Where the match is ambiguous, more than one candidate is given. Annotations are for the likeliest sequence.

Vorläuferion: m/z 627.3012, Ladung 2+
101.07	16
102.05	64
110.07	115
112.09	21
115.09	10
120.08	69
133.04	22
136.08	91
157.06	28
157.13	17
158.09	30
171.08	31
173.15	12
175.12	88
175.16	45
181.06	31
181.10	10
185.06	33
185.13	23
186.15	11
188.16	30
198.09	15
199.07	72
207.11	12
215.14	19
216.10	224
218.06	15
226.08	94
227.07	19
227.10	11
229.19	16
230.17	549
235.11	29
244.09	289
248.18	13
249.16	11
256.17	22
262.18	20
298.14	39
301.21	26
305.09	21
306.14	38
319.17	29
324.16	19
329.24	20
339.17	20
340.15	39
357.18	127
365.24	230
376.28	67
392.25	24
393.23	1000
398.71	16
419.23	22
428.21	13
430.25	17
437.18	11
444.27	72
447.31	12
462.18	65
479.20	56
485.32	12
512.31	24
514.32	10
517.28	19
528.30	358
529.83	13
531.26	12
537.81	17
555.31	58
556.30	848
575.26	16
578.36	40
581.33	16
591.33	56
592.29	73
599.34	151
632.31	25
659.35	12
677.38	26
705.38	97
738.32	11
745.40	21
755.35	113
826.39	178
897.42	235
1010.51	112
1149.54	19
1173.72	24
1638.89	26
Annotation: 175.12 = y1 | 319.17 = y3 | 479.20 = y4 | 592.29 = y5 | 755.35 = y6 | 826.39 = y7 | 897.42 = y8 | 1010.51 = y9 | 244.09 = b2 | 357.18 = b3 | 428.21 = b4 | 158.09 = y1-17 | 462.18 = y4-17 | 575.26 = y5-17 | 738.32 = y6-17 | 226.08 = b2-18 | 227.07 = b2-17 | 339.17 = b3-18 | 340.15 = b3-17 | 216.10 = a2 | 256.17 = int LAA | 305.09 = int C(+57.02)GS | 306.14 = int AAY | 419.23 = int LAAY | 437.18 = int YLC(+57.02) | 102.05 = immonium E | 112.09 = immonium R-17 | 133.04 = immonium C(cam) | 136.08 = immonium Y
Assignment: NELAAYLC(+57.02)GSR
Est. probability: 99%
Next best: none
Chemical formula: C52H84N16O18S | Mass error: +0.7 ppm | Share of listed intensity explained: 31% | Cleavages seen: 8 of 10 | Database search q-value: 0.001 | Protein: Uncharacterized protein C6orf132 (C6orf132, Q5T0Z8) | Protein positions: 472-482 | Species: Homo sapiens

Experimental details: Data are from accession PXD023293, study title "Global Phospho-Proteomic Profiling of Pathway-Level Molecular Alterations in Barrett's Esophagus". Organism: Homo sapiens. Recorded for this sample: material: esophageal biopsy; multiplexed: Barrett's esophagus, paired adjacent normal and non-Barrett's control biopsies. For digestion, trypsin was used. Mass spectrometer used: Q Exactive HF-X. Fragments with a clear isotope pattern were recalculated as singly charged ions.